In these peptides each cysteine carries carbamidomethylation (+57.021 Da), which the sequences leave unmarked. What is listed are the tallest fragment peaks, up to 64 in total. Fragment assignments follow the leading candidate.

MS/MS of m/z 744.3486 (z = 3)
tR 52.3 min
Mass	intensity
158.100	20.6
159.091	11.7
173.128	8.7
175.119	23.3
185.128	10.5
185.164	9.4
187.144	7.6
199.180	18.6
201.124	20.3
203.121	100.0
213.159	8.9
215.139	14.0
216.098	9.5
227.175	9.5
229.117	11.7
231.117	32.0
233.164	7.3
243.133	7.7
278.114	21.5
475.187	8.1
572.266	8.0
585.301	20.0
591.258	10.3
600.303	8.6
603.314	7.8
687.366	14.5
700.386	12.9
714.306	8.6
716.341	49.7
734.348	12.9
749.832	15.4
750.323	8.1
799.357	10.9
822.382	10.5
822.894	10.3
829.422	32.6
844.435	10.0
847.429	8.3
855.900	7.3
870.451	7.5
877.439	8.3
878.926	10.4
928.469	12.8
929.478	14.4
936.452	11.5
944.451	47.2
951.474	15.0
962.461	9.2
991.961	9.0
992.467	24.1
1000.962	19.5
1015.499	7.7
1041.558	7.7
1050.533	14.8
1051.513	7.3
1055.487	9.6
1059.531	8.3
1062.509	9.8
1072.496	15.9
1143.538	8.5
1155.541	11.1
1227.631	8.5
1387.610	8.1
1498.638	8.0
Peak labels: -
Hits: not identified

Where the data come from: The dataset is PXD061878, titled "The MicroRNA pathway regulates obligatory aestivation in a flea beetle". Source organism: Psylliodes chrysocephalus. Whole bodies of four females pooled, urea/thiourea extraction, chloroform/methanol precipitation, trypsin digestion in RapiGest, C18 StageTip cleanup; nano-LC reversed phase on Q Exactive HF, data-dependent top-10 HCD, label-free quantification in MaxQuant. Recorded for this sample: material: whole body, adult females (pool of 4). Digestion: trypsin. These are HCD spectra.